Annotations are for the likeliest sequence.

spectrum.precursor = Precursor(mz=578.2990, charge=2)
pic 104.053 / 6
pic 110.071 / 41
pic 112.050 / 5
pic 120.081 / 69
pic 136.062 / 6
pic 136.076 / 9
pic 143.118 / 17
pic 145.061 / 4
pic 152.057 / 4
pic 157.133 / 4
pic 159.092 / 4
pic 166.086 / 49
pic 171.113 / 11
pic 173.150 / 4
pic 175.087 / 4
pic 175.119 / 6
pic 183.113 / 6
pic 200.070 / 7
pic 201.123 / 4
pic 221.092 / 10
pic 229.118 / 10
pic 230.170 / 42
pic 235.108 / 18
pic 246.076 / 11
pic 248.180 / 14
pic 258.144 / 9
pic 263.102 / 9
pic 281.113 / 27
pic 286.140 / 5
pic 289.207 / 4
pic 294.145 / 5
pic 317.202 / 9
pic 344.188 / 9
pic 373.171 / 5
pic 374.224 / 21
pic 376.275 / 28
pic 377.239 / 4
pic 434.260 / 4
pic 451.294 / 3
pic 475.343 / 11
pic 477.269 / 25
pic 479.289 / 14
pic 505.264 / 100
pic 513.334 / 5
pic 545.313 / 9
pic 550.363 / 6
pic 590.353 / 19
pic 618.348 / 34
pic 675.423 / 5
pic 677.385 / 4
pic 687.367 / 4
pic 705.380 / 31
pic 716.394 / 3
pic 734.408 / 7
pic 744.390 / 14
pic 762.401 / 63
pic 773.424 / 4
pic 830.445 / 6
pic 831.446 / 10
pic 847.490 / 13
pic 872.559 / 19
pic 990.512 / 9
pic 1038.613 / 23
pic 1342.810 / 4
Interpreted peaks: [(166.086, "y1+ +F"), (281.113, "y2+ +D"), (317.202, "b1+ +[TMT6plex]-S"), (374.224, "b2+ +G"), (505.264, "b3+ +M"), (618.348, "b4+ +I"), (705.380, "b5+ +S"), (762.401, "b6+ +G"), (990.512, "b8+ +LD"), (263.102, "y2-H2O+"), (687.367, "b5-H2O+"), (744.390, "b6-H2O+"), (289.207, "a1+"), (477.269, "a3+"), (590.353, "a4+"), (677.385, "a5+"), (734.408, "a6+"), (143.118, "int(GL-CO)"), (145.061, "int(SG)"), (171.113, "int(GL)"), (183.113, "int(IS-H2O)"), (201.123, "int(IS)"), (229.118, "int(LD)"), (258.144, "int(ISG)"), (286.140, "int(GLD)"), (373.171, "int(SGLD)"), (104.053, "immonium M"), (120.081, "immonium F"), (230.170, "cleaved tag")]
Peptide: [TMT6plex]-SGMISGLDF, probability 99%
Modifications: a TMT 6/10/11-plex tag on the N-terminus
Precursor mass error: -0.9 ppm
Bond coverage: 8 of 8
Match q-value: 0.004
Source protein: Electrogenic aspartate/glutamate antiporter SLC25A12, mitochondrial (SLC25A12, O75746)
Location: 174-182
Precursor neutral mass: 1154.583 Da
Residues the ladder does not order: none

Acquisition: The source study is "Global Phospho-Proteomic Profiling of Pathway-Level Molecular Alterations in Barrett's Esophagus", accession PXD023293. Taxonomy: Homo sapiens. Conditions of this sample: material: esophageal biopsy; multiplexed: Barrett's esophagus, paired adjacent normal and non-Barrett's control biopsies. The sample was digested using trypsin. Mass spectrometer used: Q Exactive HF-X. Fragments with a clear isotope pattern were recalculated as singly charged ions.